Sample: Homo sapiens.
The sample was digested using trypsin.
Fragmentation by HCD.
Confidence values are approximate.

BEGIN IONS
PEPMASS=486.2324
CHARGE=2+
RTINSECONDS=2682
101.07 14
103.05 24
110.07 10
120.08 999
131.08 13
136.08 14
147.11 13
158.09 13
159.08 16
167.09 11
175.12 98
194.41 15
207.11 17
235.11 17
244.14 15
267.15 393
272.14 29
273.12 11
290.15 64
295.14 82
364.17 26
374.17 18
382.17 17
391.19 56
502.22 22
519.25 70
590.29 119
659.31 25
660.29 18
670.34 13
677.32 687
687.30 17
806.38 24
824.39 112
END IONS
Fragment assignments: imm(Q) (101.07), imm(F) (120.08), internal SA-CO (131.08), y1-NH3 (158.09), internal SA (159.08), y1 (175.12), internal FS-CO (207.11), internal FS (235.11), a2 (267.15), y2-H2O (272.14), y2-NH3 (273.12), y2 (290.15), b2 (295.14), b3-H2O (364.17), y3-NH3 (374.17), b3 (382.17), y3 (391.19), y4-NH3 (502.22), y4 (519.25), y5 (590.29), y6-H2O (659.31), y6-NH3 (660.29), y6 (677.32), y7-H2O (806.38), y7 (824.39)
Candidates, best first: {"FFSAQTN[+0.9840]R": "very high"}
PTMs: deamidation on N7 | Chemical formula: C43H62N12O14 | Calculated monoisotopic mass: 970.4508 Da | Precursor error: -0.6 ppm | From protein: Kallistatin (SERPINA4, P29622) | Residues: 387-394 | Neutral mass: 970.450 Da